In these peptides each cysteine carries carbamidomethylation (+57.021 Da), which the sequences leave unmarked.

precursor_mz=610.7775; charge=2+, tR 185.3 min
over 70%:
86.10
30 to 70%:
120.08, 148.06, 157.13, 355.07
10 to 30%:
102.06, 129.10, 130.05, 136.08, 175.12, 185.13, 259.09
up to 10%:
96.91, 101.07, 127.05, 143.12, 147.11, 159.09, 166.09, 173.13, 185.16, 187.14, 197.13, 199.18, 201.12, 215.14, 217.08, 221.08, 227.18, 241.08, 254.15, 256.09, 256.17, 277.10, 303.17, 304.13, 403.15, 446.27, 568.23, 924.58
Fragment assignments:
148.06 → y1
277.10 → y2
568.23 → y5
185.13 → b2
256.17 → b3
130.05 → y1-H2O
259.09 → y2-H2O
157.13 → a2
217.08 → int SE
86.10 → L/I immonium
102.06 → E immonium
120.08 → F immonium
136.08 → Y immonium
What it could be: {"ALASYFFGSEE": "99%"}
Elemental formula: C57H77N11O19
Monoisotopic mass: 1219.5397 Da
Precursor mass error: +0.6 ppm
Intensity explained: 64%
Bond coverage: 5 of 10
Neutral mass: 1219.540 Da
Cleavage: one end was not made by the enzyme

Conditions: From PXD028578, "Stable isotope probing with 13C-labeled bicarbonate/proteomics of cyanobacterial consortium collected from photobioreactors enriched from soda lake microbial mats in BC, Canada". Organism of origin: Phormidium sp. OSCR. Recorded for this sample: material: cell pellet; treatment: 13C-bicarbonate (2% 13C); setting: stirred photobioreactor, 16:8 h light:dark. Digest: trypsin. The instrument was Q Exactive, and the fragmentation method was HCD.